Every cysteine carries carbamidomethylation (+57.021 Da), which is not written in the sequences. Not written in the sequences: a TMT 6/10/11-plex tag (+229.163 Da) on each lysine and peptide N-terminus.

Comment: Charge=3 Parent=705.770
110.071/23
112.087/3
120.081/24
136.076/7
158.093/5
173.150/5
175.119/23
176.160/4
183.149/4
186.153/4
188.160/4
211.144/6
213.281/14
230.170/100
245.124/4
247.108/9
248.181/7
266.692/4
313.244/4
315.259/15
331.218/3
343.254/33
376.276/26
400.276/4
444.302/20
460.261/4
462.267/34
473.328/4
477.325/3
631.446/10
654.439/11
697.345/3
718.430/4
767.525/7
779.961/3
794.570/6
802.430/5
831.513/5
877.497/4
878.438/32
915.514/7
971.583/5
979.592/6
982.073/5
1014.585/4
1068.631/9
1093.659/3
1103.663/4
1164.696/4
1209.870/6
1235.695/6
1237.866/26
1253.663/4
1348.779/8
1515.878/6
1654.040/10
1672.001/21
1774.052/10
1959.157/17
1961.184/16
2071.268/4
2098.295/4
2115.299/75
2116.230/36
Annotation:
y1: 175.119
y4: 462.267
y8: 878.438
y9: 1235.695
y10: 1348.779
y13: 1672.001
b1: 343.254
b2: 444.302
b4: 654.439
b5: 767.525
b7: 1237.866
b11: 1654.040
y1-NH3: 158.093
y2-NH3: 245.124
a1: 315.259
a7: 1209.870
p: 2115.299
internal PLILK: 794.570
imm R-NH3: 112.087
imm F: 120.081
intact tag: 230.170
Putative peptide: LTPLILKPFGN[+0.9840]SISR
Certainty: near certain
Modified residues: deamidation on N11
Molecular formula: C93[13C]8H169N21[15N]2O25
Share of listed intensity explained: 60%
From protein: Delta(14)-sterol reductase LBR (LBR, Q14739)
Location: 117-131
Observed mass: 2114.288 Da
Residues the ladder does not order: P3-L4, P8-N11, S12-S14

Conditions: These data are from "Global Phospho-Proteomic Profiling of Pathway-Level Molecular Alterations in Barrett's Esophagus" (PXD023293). Organism(s): Homo sapiens. Sample details: material: esophageal biopsy; multiplexed: Barrett's esophagus, paired adjacent normal and non-Barrett's control biopsies. Enzyme used for proteolysis: trypsin. Instrument: Q Exactive HF-X. These are deconvoluted peaks, so an ion of higher charge, the precursor included, can appear at its 1+ m/z.